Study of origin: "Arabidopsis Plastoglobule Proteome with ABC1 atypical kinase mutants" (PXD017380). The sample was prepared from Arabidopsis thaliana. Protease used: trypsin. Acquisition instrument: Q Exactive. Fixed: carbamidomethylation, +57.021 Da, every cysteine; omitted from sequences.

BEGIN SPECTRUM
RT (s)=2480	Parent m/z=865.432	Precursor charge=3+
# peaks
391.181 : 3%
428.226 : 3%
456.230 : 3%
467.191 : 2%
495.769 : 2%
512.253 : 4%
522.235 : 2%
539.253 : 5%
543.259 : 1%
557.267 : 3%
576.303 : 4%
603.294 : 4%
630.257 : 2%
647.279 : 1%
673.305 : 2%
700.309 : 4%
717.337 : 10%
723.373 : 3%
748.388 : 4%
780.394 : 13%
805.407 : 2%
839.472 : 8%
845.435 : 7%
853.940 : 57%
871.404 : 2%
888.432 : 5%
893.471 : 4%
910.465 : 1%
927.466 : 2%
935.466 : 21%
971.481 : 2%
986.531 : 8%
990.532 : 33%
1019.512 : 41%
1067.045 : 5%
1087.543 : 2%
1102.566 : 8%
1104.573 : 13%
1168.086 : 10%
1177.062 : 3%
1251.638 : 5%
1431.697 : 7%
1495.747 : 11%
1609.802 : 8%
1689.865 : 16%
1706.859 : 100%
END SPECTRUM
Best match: GLAGSGNPAYPGGPFFNPLGFGKDEK
Chance of being right: 0.99
Mods: none
Formula: C120H172N30O35
Calculated monoisotopic mass: 2593.2601 Da
Matched intensity: 79%
Cleavages seen: 14 of 25
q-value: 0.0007
Species: Arabidopsis thaliana
Measured neutral mass: 2593.274 Da
Residues the ladder does not order: G1-A3, G4-N7, P8-A9, P14-F15, G22-K23, D24-K26
Peak identities: [(391.18, "y3+"), (456.23, "internal PGGPF"), (495.77, "y9++"), (539.25, "b7-H2O+"), (543.26, "internal PAYPGG"), (557.27, "b7+"), (576.30, "y5+"), (603.29, "internal PFFNP"), (723.37, "y6+"), (748.39, "y13++"), (780.39, "y7+"), (805.41, "y15++"), (853.94, "y16++"), (871.40, "b10-NH3+"), (888.43, "b10+"), (893.47, "y8+"), (935.47, "y17++"), (990.53, "y9+"), (1019.51, "y19++"), (1087.54, "y10-NH3+"), (1102.57, "b23++"), (1104.57, "y10+"), (1177.06, "y23++"), (1251.64, "y11+"), (1495.75, "y13+"), (1609.80, "y15+"), (1706.86, "y16+")]